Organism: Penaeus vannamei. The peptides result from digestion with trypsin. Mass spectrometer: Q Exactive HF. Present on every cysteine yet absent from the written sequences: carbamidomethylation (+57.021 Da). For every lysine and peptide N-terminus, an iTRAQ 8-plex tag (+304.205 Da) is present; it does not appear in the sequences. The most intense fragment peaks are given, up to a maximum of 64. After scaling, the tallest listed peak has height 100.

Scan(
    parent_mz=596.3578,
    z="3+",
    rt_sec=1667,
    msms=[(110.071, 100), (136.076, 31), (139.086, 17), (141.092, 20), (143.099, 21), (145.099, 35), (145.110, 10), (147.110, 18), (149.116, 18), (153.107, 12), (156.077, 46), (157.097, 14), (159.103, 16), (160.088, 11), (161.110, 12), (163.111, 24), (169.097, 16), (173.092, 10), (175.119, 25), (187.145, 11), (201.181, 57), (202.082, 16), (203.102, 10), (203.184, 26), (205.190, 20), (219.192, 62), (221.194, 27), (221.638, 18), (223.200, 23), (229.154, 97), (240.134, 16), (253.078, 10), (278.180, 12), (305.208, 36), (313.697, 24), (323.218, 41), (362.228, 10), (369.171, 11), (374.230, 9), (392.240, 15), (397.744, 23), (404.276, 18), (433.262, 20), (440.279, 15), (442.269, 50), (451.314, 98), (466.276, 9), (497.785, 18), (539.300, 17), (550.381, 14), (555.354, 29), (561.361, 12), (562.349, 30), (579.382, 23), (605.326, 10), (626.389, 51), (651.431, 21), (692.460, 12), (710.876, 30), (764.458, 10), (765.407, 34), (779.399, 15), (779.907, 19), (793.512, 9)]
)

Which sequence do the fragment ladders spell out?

The precursor appears at m/z 596.3578 with charge 3+; its neutral mass is 1786.052 Da.

The y-ion series, read from the C-terminus, with a start of 19.018 (water plus a proton):
y1 451.314: +432.296 = K(+304.21)
y2 579.382: +128.068 = Q
y3 692.460: +113.078 = L/I
y4 793.512: +101.052 = T
From the end of the y ladder to the whole peptide (MH+): 993.55 = a gap of unknown composition

b ions read from the N-terminal end; the starting point is a proton (1.007):
b1 442.269: +441.262 = H with the terminal +304.21
b2 555.354: +113.085 = L/I
b3 626.389: +71.035 = A

From b 626.389, y 793.512 and the neutral mass: 368.17 = a gap of unknown composition

Reading, N- to C-terminus: HLA<368.17>TLQK (unresolved stretches are given as masses). L stands for leucine or isoleucine, which have the same mass.

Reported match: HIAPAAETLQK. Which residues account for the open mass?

The gap of 368.17 is PAAE, calculated 368.170.
The whole peptide comes to 1786.056 Da, against 1786.052 measured.

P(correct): 99%
Fragment matches:
451.314 y1+ +K
579.382 y2+ +Q
692.460 y3+ +L
793.512 y4+ +T
442.269 b1+ +H
221.638 b1++
555.354 b2+ +I
278.180 b2++
626.389 b3+ +A
313.697 b3++
362.228 b4++ +P
397.744 b5++ +A
433.262 b6++ +A
497.785 b7++ +E
561.361 y2-H2O+
562.349 y2-NH3+
539.300 b8-H2O++
240.134 APA internal
110.071 immonium H